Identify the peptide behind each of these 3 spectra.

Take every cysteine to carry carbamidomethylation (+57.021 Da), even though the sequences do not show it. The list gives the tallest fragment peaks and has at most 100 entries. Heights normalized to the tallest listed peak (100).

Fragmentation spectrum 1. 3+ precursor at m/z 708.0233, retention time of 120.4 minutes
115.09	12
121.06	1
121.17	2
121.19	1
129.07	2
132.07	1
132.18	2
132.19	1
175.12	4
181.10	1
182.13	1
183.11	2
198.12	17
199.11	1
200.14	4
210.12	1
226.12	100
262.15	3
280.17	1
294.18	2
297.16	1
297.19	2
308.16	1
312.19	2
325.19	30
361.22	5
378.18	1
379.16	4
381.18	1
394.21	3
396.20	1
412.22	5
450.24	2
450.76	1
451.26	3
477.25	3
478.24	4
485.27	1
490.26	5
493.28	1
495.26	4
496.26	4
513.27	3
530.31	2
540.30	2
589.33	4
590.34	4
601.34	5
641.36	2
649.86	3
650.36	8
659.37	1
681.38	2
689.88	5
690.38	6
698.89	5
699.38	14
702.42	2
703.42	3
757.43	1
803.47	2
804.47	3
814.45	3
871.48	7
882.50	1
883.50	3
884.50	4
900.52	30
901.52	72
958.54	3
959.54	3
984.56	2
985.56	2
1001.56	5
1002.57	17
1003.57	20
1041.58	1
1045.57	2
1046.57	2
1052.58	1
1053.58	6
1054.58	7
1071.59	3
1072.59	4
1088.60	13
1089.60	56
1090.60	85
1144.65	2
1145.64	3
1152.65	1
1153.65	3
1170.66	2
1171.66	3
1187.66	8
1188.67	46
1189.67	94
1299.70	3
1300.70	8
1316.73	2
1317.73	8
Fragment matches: 175.12 = y1; 530.31 = y5; 601.34 = y6; 757.43 = y8; 814.45 = y9; 871.48 = y10; 984.56 = y11; 1041.58 = y12; 985.56 = y11 M+1
Call: AM(+15.99)SSLGSSLGSSGLGGGVAANLGR
Estimated confidence: good
PTMs: oxidation on M2 | Measured neutral mass: 2121.048 Da

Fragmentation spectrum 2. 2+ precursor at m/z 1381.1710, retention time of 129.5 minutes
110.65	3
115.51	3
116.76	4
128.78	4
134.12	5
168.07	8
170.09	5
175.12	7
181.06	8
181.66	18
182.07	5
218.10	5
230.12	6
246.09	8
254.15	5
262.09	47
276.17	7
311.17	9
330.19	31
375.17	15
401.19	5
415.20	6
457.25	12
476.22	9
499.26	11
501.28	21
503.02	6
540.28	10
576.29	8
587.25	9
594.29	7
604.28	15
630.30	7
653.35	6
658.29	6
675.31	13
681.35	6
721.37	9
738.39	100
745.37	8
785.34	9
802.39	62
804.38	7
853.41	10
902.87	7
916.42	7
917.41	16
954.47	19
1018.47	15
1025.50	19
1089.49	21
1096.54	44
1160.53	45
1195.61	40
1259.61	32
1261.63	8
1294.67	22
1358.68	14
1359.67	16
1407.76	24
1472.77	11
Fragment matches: 175.12 = y1; 276.17 = y2; 501.28 = y4; 745.37 = y6; 802.39 = y7; 917.41 = y8; 1018.47 = y9; 1089.49 = y10; 1160.53 = y11; 1259.61 = y12; 1358.68 = y13; 262.09 = b2; 375.17 = b3; 476.22 = b4; 604.28 = b6; 675.31 = b7; 630.30 = y5-H2O; 738.39 = y7-CH4SO; 954.47 = y9-CH4SO; 1025.50 = y10-CH4SO; 1096.54 = y11-CH4SO; 1195.61 = y12-CH4SO; 1407.76 = y14-CH4SO; 311.17 = b3-CH4SO; 540.28 = b6-CH4SO; 587.25 = b6-NH3; 658.29 = b7-NH3; 916.42 = b9-H2O; 230.12 = QT internal; 1359.67 = y13 M+1
Call: NM(+15.99)ITGAAQMDGAILVVAATDGPM(+15.99)PQTR
Estimated confidence: firm
PTMs: oxidation on M2 and oxidation on M23 | Measured neutral mass: 2760.327 Da

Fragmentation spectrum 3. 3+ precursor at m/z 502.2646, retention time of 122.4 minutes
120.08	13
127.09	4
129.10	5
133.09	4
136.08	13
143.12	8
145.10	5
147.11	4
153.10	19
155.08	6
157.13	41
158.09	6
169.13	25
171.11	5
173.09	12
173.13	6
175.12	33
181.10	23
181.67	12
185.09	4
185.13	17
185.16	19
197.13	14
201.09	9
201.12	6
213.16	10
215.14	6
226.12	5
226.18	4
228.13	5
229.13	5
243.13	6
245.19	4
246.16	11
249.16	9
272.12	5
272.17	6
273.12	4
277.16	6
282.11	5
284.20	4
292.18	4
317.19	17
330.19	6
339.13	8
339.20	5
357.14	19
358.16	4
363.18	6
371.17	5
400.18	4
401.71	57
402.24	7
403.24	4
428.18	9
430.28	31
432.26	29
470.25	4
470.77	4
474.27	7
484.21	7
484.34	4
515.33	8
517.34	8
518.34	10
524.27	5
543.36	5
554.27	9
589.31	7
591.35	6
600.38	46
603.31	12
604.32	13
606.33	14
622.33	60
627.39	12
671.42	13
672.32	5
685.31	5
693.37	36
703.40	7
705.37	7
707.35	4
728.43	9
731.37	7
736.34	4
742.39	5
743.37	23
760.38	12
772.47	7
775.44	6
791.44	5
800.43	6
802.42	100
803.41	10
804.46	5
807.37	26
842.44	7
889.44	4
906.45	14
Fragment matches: 175.12 = y1; 246.16 = y2; 317.19 = y3; 430.28 = y4; 543.36 = y5; 600.38 = y6; 671.42 = y7; 772.47 = y8; 185.13 = b2; 158.09 = y1-NH3; 229.13 = y2-NH3; 339.20 = b4-H2O; 157.13 = a2; 284.20 = GLL internal
Call: IATAESCTAGLLAAR
Estimated confidence: firm
PTMs: only the fixed ones | Measured neutral mass: 1503.772 Da

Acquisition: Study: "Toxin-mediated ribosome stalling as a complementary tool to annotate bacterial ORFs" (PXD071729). Organism of origin: Mycobacterium tuberculosis H37Rv. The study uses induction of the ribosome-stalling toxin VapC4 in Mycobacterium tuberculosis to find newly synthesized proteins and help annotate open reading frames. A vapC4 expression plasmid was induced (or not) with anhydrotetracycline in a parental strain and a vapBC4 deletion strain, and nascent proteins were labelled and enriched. For digestion, trypsin was used. Analysis was carried out on Orbitrap Eclipse.